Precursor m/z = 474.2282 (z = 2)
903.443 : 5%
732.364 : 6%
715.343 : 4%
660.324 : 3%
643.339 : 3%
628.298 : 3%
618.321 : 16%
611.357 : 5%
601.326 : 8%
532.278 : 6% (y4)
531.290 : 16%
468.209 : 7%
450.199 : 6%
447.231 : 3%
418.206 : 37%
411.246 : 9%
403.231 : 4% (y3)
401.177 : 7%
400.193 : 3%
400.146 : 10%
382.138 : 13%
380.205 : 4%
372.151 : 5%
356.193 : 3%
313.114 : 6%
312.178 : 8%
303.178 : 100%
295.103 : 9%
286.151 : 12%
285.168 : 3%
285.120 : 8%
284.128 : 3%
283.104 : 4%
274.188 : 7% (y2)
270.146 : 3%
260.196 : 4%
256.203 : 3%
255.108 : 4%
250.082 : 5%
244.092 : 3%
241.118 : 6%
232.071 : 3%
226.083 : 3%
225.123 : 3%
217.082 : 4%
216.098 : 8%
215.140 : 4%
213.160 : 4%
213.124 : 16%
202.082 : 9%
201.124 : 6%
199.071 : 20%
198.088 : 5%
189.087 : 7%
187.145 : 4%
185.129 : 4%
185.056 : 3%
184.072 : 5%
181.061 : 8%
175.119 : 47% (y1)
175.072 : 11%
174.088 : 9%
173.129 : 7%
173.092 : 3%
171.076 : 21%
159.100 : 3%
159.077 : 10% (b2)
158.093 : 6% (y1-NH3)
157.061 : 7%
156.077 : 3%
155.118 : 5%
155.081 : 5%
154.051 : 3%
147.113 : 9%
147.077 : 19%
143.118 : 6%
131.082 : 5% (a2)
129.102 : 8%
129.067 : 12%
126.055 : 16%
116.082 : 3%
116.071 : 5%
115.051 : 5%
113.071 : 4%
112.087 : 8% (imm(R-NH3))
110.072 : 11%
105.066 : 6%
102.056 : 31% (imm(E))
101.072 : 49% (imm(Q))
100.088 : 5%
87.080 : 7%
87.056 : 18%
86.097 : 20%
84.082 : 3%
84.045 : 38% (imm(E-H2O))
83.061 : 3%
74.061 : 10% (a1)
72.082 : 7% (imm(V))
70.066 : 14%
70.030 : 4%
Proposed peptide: TGEQEEVR - 90%
Modified residues: none; Error: +6.6 ppm; Share of listed intensity explained: 24%; Cleavages seen: 5 of 7; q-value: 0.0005; Order taken from the database: T1-G2, E3-Q4

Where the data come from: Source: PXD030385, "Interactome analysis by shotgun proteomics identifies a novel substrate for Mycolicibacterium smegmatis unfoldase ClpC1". Source organism: Mycolicibacterium smegmatis MC2 155. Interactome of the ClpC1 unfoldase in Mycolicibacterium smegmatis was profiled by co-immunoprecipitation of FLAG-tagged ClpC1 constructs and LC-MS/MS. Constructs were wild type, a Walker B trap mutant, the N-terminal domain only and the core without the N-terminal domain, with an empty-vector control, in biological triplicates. The sample: strain: MC2155; treatment: anti-FLAG co-immunoprecipitation. enzyme=trypsin. Spectrometer: Q Exactive.